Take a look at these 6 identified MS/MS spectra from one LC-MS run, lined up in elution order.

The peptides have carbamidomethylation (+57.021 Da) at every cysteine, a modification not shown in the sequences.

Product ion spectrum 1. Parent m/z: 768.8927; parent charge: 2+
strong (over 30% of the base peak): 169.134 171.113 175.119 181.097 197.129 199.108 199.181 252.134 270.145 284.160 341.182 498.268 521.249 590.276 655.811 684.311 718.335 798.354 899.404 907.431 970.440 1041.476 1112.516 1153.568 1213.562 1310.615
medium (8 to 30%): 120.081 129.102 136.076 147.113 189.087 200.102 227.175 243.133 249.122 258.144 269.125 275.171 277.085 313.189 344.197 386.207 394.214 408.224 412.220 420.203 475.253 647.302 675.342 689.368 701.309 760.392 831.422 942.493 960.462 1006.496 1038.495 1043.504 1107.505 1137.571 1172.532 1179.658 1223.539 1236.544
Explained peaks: 970.440 is y8 | 199.181 is a2 | 1112.516 is y10 | 899.404 is y7 | 1310.615 is y12 | 1041.476 is y9 | 199.108 is internal PT | 655.811 is y12++ | 341.182 is internal PTAA | 252.134 is internal PTA-H2O | 171.113 is internal PT-CO | 270.145 is internal PTA | 181.097 is internal PT-H2O | 798.354 is y6 | 1213.562 is y11 | 521.249 is y4 | 175.119 is y1 | 684.311 is y5 | 227.175 is b2 | 412.220 is internal PTAAA | 647.302 is y12-NH3++ | 136.076 is immonium Y | 420.203 is y3
Top candidate: IIPTAAATNYTMNR
Est. probability: 0.99
Error: -3.7 ppm
Cleavages seen: 11 of 13
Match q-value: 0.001
Residues whose order the peaks leave open: M12-N13

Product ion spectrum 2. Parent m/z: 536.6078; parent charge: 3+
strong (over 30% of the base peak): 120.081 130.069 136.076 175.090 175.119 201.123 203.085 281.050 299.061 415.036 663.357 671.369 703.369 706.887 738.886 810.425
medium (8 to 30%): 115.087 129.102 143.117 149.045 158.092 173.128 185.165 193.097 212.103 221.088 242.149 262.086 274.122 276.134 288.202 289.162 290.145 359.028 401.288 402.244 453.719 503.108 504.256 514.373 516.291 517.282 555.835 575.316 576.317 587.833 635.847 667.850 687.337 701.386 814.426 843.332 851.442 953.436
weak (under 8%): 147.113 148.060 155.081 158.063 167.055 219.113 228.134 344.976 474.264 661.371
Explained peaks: 175.090 is a2 | 671.369 is y11-CH4SO++ | 175.119 is y1 | 706.887 is y12-CH4SO++ | 703.369 is y11++ | 203.085 is b2 | 738.886 is y12++ | 635.847 is y10-CH4SO++ | 667.850 is y10++ | 288.202 is y2 | 274.122 is b3 | 401.288 is y3 | 514.373 is y4 | 555.835 is y9-CH4SO++ | 587.833 is y9++ | 158.092 is y1-NH3
Top candidate: MAACLRDM(ox)EIILR
Est. probability: 0.99
Error: +1.4 ppm
Cleavages seen: 8 of 12
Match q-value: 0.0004
Residues whose order the peaks leave open: L5-E9

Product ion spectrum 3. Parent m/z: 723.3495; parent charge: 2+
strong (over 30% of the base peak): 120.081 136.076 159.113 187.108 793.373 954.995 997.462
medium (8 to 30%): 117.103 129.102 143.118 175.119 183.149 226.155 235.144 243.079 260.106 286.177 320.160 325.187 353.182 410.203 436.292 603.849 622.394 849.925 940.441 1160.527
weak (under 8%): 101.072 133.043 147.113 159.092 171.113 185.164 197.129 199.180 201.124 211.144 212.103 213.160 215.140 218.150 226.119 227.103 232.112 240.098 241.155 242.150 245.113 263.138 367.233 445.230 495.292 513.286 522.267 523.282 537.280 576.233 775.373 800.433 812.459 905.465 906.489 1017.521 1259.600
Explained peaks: 187.108 is b2 | 793.373 is y7 | 159.113 is a2 | 136.076 is immonium Y | 997.462 is y9 | 120.081 is immonium F | 286.177 is b3 | 1160.527 is y10 | 235.144 is internal VY-CO | 129.102 is y1-H2O | 320.160 is internal VYG | 940.441 is y8 | 263.138 is internal VY | 576.233 is internal PSFED | 1259.600 is y11 | 201.124 is y2-NH3 | 147.113 is y1 | 218.150 is y2
Top candidate: SVVYGFPSFEDAK
Est. probability: 0.99
Error: -2.1 ppm
Cleavages seen: 7 of 12
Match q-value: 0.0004
Residues whose order the peaks leave open: S1-V2, P7-D11

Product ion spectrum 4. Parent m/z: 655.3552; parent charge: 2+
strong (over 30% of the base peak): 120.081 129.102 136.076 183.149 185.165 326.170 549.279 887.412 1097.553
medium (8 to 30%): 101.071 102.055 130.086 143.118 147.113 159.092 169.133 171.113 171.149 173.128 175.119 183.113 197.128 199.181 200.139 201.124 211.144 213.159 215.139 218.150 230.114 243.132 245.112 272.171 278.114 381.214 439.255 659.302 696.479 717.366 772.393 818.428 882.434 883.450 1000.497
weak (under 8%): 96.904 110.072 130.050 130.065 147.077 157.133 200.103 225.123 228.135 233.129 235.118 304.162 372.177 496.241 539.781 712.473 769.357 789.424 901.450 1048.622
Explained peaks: 185.165 is a2 | 887.412 is y7 | 136.076 is immonium Y | 549.279 is y9++ | 129.102 is y1-H2O | 1097.553 is y9 | 326.170 is internal PID | 147.113 is y1 | 201.124 is y2-NH3 | 213.159 is b2 | 1000.497 is y8 | 772.393 is y6 | 218.150 is y2 | 659.302 is y5 | 130.086 is y1-NH3 | 200.139 is y2-H2O | 381.214 is y3 | 439.255 is internal IPID | 496.241 is y4
Top candidate: VIPIDIYDYAK
Est. probability: 0.99
Error: -0.5 ppm
Cleavages seen: 9 of 10
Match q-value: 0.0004
Residues whose order the peaks leave open: V1-I2

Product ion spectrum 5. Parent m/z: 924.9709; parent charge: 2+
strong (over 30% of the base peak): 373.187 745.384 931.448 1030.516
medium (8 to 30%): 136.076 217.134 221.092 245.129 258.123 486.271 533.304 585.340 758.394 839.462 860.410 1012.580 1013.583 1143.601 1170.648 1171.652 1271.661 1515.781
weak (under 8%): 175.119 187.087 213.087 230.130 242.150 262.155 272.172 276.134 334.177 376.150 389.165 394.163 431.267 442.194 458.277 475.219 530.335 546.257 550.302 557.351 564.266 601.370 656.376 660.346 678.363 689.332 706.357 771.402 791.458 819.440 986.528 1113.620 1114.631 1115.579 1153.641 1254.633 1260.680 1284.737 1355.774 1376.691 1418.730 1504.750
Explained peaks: 745.384 is y7 | 931.448 is y9 | 373.187 is internal PFQ | 1030.516 is y10 | 533.304 is y5 | 1143.601 is y11 | 486.271 is internal LPFQ | 860.410 is y8 | 217.134 is internal PF-CO | 136.076 is immonium Y | 245.129 is internal PF | 758.394 is y14++ | 585.340 is internal PFQLV | 1271.661 is y12 | 1515.781 is y14 | 221.092 is b2 | 1418.730 is y13 | 706.357 is b6 | 656.376 is internal PFQLVA | 175.119 is y1 | 334.177 is b3 | 819.440 is b7 | 458.277 is y4-H2O | 678.363 is a6 | 1254.633 is y12-NH3 | 213.087 is internal DP | 689.332 is b6-NH3 | 276.134 is internal FQ | 242.150 is internal QL
Top candidate: YGLPFQLVADPDGTVTR
Est. probability: 0.90
Error: -7.8 ppm
Cleavages seen: 11 of 16
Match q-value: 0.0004
Residues whose order the peaks leave open: Y1-G2, P11-D12, G13-T16
Probable co-eluting peptide: ETYVALGTPGASVAVGVQK (2+, m/z 924.00): 394.163 is b3 | 564.266 is b5 | 601.370 is y6 | 1012.580 is y11 | 1113.620 is y12 | 1170.648 is y13

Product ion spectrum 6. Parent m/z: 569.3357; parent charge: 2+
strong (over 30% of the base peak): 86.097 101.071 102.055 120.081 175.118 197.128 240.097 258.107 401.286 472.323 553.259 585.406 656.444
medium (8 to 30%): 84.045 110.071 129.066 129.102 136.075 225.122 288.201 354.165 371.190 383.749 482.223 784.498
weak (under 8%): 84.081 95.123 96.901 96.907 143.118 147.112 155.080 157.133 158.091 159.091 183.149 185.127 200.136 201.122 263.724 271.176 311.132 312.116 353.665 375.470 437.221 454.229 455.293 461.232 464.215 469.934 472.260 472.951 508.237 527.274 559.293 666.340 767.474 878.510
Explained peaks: 472.323 is y4 | 86.097 is immonium L/I | 585.406 is y5 | 656.444 is y6 | 175.118 is y1 | 197.128 is a2 | 553.259 is b5 | 401.286 is y3 | 102.055 is immonium E | 240.097 is internal EQ-H2O | 101.071 is immonium Q | 258.107 is internal EQ | 482.223 is b4 | 84.045 is a1 | 288.201 is y2 | 225.122 is b2 | 354.165 is b3 | 784.498 is y7 | 371.190 is internal IEQ | 464.215 is b4-H2O | 157.133 is internal AI-CO | 158.091 is y1-NH3 | 271.176 is y2-NH3 | 666.340 is b6 | 185.127 is internal AI | 455.293 is y4-NH3 | 767.474 is y7-NH3 | 454.229 is a4
Top candidate: (pyro)-QIEQAIALIR
Est. probability: 0.99
Error: +1.3 ppm
Cleavages seen: 8 of 9
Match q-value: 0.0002
Residues whose order the peaks leave open: Q1-I2

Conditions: Organism of origin: Phormidium sp. OSCR. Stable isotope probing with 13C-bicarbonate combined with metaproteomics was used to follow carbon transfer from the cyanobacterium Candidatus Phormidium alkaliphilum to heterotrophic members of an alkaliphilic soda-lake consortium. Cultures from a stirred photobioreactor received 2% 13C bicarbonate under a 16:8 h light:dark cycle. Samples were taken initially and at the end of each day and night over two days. Experimental condition: material: cell pellet; treatment: 13C-bicarbonate (2% 13C); setting: stirred photobioreactor, 16:8 h light:dark. The protein sample was treated with trypsin for digestion. Acquired on Q Exactive with HCD.